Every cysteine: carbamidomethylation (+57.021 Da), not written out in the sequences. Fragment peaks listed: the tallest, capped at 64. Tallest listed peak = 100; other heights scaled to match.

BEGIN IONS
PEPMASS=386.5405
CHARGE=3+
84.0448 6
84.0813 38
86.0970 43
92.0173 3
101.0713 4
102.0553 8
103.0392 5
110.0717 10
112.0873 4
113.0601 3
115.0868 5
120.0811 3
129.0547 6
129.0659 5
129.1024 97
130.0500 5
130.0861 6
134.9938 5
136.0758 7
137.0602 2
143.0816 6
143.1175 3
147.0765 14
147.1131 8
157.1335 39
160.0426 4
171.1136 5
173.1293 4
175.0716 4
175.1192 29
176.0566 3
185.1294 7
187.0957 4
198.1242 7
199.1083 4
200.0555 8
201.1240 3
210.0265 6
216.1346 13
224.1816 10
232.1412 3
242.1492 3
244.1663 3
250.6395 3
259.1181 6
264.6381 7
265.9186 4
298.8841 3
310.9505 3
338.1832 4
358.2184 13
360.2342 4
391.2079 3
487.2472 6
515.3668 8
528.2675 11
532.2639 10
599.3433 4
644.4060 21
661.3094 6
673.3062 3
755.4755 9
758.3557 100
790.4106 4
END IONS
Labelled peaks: [(84.04, "imm E-H2O"), (84.08, "imm K-NH3"), (86.10, "imm L/I"), (102.06, "imm E"), (110.07, "imm H"), (112.09, "imm R-NH3"), (136.08, "imm Y"), (157.13, "a2"), (175.12, "y1"), (185.13, "b2"), (244.17, "a3"), (338.18, "y2"), (487.25, "y8++"), (532.26, "y4"), (661.31, "y5"), (758.36, "y6")]
Peptide: ALSKPEGHYR (very high)
Calculated monoisotopic mass: 1156.5989 Da
Intensity explained: 47%
Bond coverage: 6 of 9
Residues whose order the peaks leave open: A1-L2, S3-K4, G7-H8

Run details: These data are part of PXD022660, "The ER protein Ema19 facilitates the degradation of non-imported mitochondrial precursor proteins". Species listed for the study: Chlamydomonas reinhardtii and Saccharomyces cerevisiae. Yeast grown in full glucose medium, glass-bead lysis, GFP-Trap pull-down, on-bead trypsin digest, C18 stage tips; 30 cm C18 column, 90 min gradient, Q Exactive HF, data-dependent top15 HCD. Conditions of this sample: material: cell lysate; medium: full medium with 2% glucose; extract: GFP-Trap co-immunoprecipitation, on-bead tryptic digest. Proteolysis: trypsin. The spectra were recorded on Q Exactive HF. These are deconvoluted peaks, so an ion of higher charge, the precursor included, can appear at its 1+ m/z.